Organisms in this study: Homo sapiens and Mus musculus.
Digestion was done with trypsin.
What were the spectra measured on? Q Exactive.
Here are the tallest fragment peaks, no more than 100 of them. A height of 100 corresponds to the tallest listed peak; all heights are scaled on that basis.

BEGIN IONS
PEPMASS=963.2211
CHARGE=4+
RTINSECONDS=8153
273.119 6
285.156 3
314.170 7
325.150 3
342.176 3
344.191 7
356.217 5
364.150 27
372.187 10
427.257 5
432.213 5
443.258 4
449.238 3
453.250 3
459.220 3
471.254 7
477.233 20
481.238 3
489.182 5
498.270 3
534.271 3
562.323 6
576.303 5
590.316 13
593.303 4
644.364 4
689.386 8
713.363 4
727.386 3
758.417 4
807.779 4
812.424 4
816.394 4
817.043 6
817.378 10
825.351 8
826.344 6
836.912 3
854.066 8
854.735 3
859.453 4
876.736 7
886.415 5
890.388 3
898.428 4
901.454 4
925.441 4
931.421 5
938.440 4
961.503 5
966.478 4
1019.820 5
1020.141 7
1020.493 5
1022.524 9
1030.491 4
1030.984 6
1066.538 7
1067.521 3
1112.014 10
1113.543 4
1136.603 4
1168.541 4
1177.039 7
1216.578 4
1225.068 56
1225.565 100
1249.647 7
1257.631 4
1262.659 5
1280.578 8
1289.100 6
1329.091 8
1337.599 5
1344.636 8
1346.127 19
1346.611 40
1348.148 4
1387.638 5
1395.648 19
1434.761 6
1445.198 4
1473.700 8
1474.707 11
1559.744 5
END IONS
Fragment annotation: 273.119 (int SQG); 285.156 (int QGV); 314.170 (int AEL); 342.176 (int VNQ); 356.217 (int ELL); 364.150 (b3); 372.187 (int VSQG); 427.257 (int AELL); 449.238 (a4); 459.220 (b4-18); 477.233 (b4); 562.323 (a5); 590.316 (b5); 593.303 (y5); 689.386 (b6); 758.417 (b7-18); 817.043 (y20(3+)); 817.378 (y20(3+) isotope); 825.351 (y7); 836.912 (y14(2+)); 901.454 (y15(2+)); 938.440 (y8); 961.503 (b9); 1030.491 (y17(2+)); 1030.984 (y17(2+) isotope); 1066.538 (y9); 1112.014 (y18(2+)); 1225.068 (y20(2+)); 1225.565 (y20(2+) isotope); 1280.578 (y21-17(2+)); 1289.100 (y21(2+)); 1337.599 (y22-17(2+)); 1344.636 (y11); 1346.127 (y22(2+)); 1395.648 (y23(2+)); 1445.198 (y24(2+)); 1473.700 (y25(2+)); 1559.744 (y13)
Candidate sequences:
- YAELLVSQGVVNQPEYEEEISKYDKICEEAFAR (confident)
Monoisotopic mass: 3848.8455 Da; Mass error: +2.5 ppm; Share of listed intensity explained: 62%; From protein: 2-oxoglutarate dehydrogenase complex component E1 (OGDH, Q02218); Species: Homo sapiens; Precursor neutral mass: 3848.855 Da; Order not fixed by the main ion series: Y1-E3, S7-Q8, P14-E15, S21-K22, Y23-D24, C27-E28, E29-R33